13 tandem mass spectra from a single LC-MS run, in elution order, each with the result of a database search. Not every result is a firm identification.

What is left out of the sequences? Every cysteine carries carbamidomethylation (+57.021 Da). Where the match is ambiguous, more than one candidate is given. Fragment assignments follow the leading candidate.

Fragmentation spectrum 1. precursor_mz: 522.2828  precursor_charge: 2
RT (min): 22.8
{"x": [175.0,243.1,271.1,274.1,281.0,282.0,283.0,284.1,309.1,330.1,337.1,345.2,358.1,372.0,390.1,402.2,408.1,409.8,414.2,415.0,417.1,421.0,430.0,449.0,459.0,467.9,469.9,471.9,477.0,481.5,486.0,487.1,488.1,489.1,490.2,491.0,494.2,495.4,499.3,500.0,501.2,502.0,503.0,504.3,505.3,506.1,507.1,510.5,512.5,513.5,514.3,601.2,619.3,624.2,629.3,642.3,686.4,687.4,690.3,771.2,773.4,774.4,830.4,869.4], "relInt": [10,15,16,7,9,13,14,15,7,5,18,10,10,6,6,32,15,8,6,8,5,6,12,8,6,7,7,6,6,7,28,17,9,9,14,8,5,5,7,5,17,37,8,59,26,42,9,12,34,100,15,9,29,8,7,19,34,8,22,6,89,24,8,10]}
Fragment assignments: 175.0 y1+ | 274.1 y2+ | 345.2 y3+ | 402.2 y4+ | 501.2 y5+ | 629.3 y6+ | 686.4 y7+ | 773.4 y8+ | 271.1 b4+ | 358.1 b5+ | 415.0 b6+ | 642.3 b8+ | 869.4 b11+ | 624.2 b8-H2O+ | 243.1 a4+ | 330.1 a5+ | 513.5 parent-H2O++ | 687.4 y7+ isotope | 774.4 y8+ isotope
Ranked matches:
1) GGGVSGQVGAVR: 0.99
Theoretical neutral mass: 1042.5520 Da

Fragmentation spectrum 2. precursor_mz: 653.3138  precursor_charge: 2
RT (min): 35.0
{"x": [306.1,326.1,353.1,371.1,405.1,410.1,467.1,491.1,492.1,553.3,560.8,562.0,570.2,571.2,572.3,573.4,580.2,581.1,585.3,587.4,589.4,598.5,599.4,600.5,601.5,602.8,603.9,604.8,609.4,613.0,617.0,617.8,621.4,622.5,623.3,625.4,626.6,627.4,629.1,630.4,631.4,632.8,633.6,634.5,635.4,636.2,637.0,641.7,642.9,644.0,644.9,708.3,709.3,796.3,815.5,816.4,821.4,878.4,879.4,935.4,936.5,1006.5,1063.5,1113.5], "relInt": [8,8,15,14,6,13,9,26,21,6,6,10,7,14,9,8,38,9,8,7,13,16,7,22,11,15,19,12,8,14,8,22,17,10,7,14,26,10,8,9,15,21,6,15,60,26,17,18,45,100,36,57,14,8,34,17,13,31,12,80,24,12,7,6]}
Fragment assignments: 306.1 y2+ | 405.1 y3+ | 621.4 y5+ | 708.3 y6+ | 821.4 y7+ | 878.4 y8+ | 935.4 y9+ | 1006.5 y10+ | 1063.5 y11+ | 560.8 y12++ | 589.4 y13++ | 617.8 y14++ | 371.1 b6+ | 353.1 b6-H2O+ | 410.1 b7-H2O+ | 467.1 b8-H2O+ | 796.3 b11-H2O+ | 1113.5 b14-H2O+ | 570.2 a9+ | 580.2 b9-H2O+ or y13-H2O++ | 644.0 parent-H2O++ | 709.3 y6+ isotope | 879.4 y8+ isotope | 936.5 y9+ isotope
Ranked matches:
1) AGGGGAGGLSESVMR: 0.99
Theoretical neutral mass: 1304.6143 Da

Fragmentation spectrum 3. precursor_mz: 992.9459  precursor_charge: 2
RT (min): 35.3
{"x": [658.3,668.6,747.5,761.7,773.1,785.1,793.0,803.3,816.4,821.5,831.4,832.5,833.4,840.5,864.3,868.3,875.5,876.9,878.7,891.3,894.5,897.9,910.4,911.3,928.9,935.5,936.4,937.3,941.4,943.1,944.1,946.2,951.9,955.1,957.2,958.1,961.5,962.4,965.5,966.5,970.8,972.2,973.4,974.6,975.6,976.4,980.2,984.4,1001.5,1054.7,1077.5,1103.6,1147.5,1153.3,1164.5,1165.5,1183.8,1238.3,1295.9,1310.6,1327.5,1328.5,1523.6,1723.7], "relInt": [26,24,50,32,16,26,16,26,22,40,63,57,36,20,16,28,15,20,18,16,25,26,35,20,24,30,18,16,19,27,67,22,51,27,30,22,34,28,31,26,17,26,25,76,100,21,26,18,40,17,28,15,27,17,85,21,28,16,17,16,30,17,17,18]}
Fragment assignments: 747.5 y7+ | 875.5 y8+ | 1077.5 y10+ | 1164.5 y11+ | 1327.5 y12+ | 785.1 y14++ | 658.3 b6+ | 821.5 b7+ | 1523.6 b14+ | 1723.7 b16+ | 1147.5 y11-NH3+ | 1310.6 y12-NH3+ | 803.3 b7-H2O+ | 891.3 b8-NH3+ | 1165.5 y11+ isotope | 1328.5 y12+ isotope
Ranked matches:
1) TADEQLYSDSQGNNTVSR: 0.99
Theoretical neutral mass: 1983.8770 Da

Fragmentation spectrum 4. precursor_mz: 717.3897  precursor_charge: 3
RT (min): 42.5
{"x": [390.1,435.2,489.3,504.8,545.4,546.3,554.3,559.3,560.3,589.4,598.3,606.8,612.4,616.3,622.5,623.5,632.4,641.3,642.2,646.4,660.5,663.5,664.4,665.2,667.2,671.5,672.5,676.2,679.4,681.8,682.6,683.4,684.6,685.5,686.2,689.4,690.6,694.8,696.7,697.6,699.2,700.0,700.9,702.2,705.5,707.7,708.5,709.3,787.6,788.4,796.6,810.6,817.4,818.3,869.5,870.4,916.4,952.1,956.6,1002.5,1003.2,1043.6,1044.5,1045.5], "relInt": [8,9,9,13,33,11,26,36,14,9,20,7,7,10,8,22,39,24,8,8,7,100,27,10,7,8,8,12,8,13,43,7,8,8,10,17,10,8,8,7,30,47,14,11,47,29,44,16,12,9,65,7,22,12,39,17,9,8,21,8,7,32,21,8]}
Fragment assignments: 559.3 y5+ | 869.5 y8+ | 956.6 y9+ | 1043.6 y10+ | 622.5 y12++ | 504.8 b9++ | 554.3 b10++ | 796.6 b15++ | 952.1 b18++ | 1002.5 b19++ | 545.4 b10-H2O++ | 632.4 b12-H2O++ | 787.6 b15-H2O++ | 641.3 b12++ or y6-NH3+ | 560.3 y5+ isotope | 870.4 y8+ isotope | 1044.5 y10+ isotope
Ranked matches:
1) RPNNPSQLTVSSPNVPITTK: 0.90
Theoretical neutral mass: 2149.1491 Da

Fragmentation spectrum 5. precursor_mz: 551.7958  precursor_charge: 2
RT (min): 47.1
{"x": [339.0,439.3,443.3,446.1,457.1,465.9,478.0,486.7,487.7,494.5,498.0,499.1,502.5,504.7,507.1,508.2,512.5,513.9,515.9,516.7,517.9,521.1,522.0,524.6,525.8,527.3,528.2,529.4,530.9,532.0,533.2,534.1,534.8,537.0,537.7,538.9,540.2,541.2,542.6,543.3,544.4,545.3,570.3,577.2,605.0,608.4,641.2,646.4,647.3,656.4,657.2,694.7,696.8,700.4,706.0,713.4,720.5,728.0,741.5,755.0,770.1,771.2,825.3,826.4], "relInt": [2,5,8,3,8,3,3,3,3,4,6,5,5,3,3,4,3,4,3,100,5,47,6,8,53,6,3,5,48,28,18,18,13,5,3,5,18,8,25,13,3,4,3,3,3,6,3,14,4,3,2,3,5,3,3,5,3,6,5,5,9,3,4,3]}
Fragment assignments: 446.1 y4+ | 646.4 y6+ | 457.1 b6+ | 570.3 b7+ | 542.6 parent-H2O++ | 647.3 y6+ isotope
Ranked matches:
1) GDAGGVLSAISR: 0.90
Theoretical neutral mass: 1101.5778 Da

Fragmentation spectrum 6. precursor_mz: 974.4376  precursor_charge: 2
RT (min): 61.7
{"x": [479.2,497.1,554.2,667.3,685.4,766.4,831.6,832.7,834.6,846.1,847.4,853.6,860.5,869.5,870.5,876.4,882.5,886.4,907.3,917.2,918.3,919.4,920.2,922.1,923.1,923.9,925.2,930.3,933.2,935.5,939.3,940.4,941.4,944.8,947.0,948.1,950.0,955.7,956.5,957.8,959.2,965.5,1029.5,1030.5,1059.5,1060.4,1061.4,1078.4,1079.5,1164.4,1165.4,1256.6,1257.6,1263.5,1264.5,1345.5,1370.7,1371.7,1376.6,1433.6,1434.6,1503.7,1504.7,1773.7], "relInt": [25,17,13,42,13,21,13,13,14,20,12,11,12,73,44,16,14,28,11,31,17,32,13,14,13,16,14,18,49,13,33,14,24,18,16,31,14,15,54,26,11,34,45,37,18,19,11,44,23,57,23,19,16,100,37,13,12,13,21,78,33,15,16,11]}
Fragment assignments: 886.4 y7+ | 1164.4 y9+ | 1263.5 y10+ | 1376.6 y11+ | 1433.6 y12+ | 685.4 b8+ | 497.1 b6-H2O+ | 554.2 b7-H2O+ | 667.3 b8-H2O+ | 766.4 b9-H2O+ | 1773.7 a17+ | 965.5 parent-H2O++ | 1165.4 y9+ isotope | 1264.5 y10+ isotope | 1434.6 y12+ isotope
Ranked matches:
1) EGGGTIGIVDYTNYDDMK: 0.60
2) EGGGTLGIVDYTNYDDMK: 0.25

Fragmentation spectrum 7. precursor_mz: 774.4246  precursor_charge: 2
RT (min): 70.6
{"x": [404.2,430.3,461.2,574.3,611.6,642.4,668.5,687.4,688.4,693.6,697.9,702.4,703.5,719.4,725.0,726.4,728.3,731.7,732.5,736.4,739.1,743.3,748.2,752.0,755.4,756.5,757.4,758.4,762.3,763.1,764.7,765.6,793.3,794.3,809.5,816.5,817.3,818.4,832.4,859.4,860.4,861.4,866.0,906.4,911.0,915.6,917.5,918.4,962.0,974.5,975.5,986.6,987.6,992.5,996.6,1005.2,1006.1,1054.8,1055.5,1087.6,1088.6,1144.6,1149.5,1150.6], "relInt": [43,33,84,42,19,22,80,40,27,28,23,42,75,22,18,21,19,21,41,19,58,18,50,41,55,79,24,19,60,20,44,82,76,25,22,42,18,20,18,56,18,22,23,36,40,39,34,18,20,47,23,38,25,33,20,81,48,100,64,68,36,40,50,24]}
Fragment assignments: 404.2 y4+ | 461.2 y5+ | 574.3 y6+ | 687.4 y7+ | 816.5 y8+ | 915.6 y9+ | 986.6 y10+ | 1149.5 y11+ | 732.5 b7+ | 861.4 b8+ | 974.5 b9+ | 1087.6 b10+ | 1144.6 b11+ | 765.6 parent-H2O++ | 817.3 y8+ isotope | 975.5 b9+ isotope | 987.6 y10+ isotope | 1088.6 b10+ isotope | 1150.6 y11+ isotope
Ranked matches:
1) IGDIYAVELIGGATR: 0.99
Theoretical neutral mass: 1546.8355 Da

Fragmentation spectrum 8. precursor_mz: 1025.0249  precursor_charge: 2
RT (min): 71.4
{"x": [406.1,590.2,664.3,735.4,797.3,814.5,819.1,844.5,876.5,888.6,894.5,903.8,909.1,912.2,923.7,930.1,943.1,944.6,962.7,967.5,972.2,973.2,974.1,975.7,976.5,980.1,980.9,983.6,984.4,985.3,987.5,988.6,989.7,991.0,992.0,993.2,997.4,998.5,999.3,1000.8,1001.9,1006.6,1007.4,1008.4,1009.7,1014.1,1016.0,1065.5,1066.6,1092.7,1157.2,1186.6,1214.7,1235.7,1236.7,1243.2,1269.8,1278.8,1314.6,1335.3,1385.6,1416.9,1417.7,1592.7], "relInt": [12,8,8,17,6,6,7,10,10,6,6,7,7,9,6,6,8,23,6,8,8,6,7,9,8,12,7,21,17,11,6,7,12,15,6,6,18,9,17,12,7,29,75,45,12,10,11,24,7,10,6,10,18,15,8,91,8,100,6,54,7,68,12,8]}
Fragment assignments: 664.3 y5+ | 735.4 y6+ | 1065.5 y9+ | 1235.7 y11+ | 1592.7 y14+ | 989.7 y18++ | 814.5 b8+ | 1314.6 b13+ | 1385.6 b14+ | 406.1 y3-NH3+ | 797.3 b8-NH3+ | 967.5 b10-NH3+ | 1016.0 parent-H2O++ | 1066.6 y9+ isotope | 1236.7 y11+ isotope
Ranked matches:
1) ASNLADNQGLGCIALQYIK: 0.99
Theoretical neutral mass: 2048.0361 Da

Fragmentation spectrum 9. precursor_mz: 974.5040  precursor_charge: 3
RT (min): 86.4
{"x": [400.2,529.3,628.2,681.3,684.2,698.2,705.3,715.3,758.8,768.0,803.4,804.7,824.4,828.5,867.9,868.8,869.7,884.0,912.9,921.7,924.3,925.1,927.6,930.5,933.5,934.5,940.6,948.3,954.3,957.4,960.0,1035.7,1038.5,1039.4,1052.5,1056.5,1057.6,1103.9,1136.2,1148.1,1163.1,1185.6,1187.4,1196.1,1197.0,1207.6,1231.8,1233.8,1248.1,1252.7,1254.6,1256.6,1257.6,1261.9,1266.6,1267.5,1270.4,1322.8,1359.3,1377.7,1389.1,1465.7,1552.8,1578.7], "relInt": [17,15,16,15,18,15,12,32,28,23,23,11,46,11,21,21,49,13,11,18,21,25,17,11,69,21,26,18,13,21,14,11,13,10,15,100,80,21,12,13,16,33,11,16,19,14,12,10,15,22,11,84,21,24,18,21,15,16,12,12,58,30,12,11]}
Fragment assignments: 400.2 y4+ | 628.2 y6+ | 715.3 y7+ | 828.5 y8+ | 1056.5 y10+ | 1185.6 y11+ | 1256.6 y12+ | 1254.6 y24++ | 1465.7 b14+ | 1552.8 b15+ | 933.5 b18++ | 1103.9 b21++ | 1261.9 b24++ | 768.0 b15-H2O++ | 824.4 b16-H2O++ | 1196.1 b23-H2O++ | 1252.7 b24-H2O++ | 684.2 y19+++ or b13++ | 1038.5 y10-H2O+ or b20-H2O++ | 1057.6 y10+ isotope | 1257.6 y12+ isotope
Ranked matches:
1) MVLAASGLEHDELVSIAEPMLSDLPGVK: 0.90
Theoretical neutral mass: 2920.4926 Da

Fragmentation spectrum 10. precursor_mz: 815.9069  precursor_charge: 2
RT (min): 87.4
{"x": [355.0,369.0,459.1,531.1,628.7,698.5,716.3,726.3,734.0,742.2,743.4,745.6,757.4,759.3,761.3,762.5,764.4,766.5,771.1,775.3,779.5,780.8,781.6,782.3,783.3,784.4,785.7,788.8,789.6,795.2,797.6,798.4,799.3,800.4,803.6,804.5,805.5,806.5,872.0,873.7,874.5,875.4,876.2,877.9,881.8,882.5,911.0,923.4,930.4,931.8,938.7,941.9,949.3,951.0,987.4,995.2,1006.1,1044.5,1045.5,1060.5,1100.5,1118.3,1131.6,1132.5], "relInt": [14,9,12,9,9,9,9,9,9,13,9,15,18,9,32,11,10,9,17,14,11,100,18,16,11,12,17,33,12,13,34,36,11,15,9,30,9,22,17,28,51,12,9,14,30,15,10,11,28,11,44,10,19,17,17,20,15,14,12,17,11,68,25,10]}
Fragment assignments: 761.3 y6+ | 874.5 y7+ | 987.4 y8+ | 1044.5 y9+ | 1131.6 y10+ | 757.4 b7+ | 1100.5 b10+ | 369.0 b3-H2O+ | 875.4 y7+ isotope | 1132.5 y10+ isotope
Ranked matches:
1) EAWLSGILDDLDQR: 0.99
Theoretical neutral mass: 1629.7999 Da

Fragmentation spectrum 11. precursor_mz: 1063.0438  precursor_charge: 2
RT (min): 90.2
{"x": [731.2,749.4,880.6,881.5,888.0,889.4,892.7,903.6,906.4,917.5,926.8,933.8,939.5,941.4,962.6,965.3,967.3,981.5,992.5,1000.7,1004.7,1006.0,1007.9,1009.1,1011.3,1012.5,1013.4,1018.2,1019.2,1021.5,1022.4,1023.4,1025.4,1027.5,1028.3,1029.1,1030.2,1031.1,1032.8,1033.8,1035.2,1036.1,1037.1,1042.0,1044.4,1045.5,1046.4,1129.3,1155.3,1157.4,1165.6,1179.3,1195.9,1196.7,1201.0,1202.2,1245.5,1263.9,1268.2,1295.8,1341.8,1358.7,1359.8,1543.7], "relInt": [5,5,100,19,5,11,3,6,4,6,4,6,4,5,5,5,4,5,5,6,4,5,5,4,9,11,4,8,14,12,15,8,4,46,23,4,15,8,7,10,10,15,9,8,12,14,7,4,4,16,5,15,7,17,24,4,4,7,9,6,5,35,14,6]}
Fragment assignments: 906.4 y8+ | 1358.7 y12+ | 889.4 y8-NH3+ | 1341.8 y12-NH3+ | 749.4 b7-H2O+ | 1359.8 y12+ isotope
Ranked matches:
1) DASYTTQPLELLNSLGFQK: 0.90
Theoretical neutral mass: 2124.0739 Da

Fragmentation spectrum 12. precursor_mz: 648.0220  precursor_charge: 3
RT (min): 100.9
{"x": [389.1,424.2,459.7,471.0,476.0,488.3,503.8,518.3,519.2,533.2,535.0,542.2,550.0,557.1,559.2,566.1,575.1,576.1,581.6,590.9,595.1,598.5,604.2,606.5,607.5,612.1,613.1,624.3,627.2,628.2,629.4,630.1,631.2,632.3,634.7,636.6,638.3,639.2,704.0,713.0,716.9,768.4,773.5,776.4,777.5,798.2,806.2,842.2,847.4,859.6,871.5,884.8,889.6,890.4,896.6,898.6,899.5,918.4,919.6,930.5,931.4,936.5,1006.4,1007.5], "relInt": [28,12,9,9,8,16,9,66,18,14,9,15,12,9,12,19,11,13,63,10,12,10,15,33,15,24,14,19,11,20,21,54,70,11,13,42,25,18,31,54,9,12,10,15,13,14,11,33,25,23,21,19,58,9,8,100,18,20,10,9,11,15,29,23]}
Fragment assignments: 389.1 y3+ | 518.3 y4+ | 859.6 y7+ | 1006.4 y8+ | 575.1 y10++ | 773.5 y14++ | 871.5 y16++ | 624.3 b6+ | 936.5 b10+ | 542.2 b11++ | 713.0 b14++ | 842.2 b16++ | 898.6 b17++ | 776.4 b8-H2O+ | 704.0 b14-H2O++ | 889.6 b17-H2O++ | 631.2 y5+ or y11++ | 519.2 y4+ isotope | 1007.5 y8+ isotope
Ranked matches:
1) EAPVNIGLAAFDLLEEIK: 0.99
Theoretical neutral mass: 1941.0459 Da

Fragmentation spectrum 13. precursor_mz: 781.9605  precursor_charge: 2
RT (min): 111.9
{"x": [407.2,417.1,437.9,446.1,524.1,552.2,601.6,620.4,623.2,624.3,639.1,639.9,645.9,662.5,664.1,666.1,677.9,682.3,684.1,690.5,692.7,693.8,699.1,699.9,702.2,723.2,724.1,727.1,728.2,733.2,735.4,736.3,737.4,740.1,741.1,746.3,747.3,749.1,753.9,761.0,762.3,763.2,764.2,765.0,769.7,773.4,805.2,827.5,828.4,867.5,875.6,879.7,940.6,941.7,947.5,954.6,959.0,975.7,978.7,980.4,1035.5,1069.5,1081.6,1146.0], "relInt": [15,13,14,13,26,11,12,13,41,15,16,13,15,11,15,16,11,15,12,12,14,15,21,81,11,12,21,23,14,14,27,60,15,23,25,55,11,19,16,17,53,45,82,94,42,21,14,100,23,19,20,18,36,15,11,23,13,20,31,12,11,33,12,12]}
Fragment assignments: 417.1 y3+ | 827.5 y7+ | 940.6 y8+ | 524.1 b5+ | 623.2 b6+ | 736.3 b7+ | 624.3 b6+ isotope | 737.4 b7+ isotope | 828.4 y7+ isotope | 941.7 y8+ isotope
Ranked matches:
1) [-17.0265]-QALLDVLPVLTELR: 0.90
Theoretical neutral mass: 1561.9079 Da

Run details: Proteins were proteolysed with trypsin. Which fragmentation method? CID. Fragment m/z values are accurate only to about 0.5.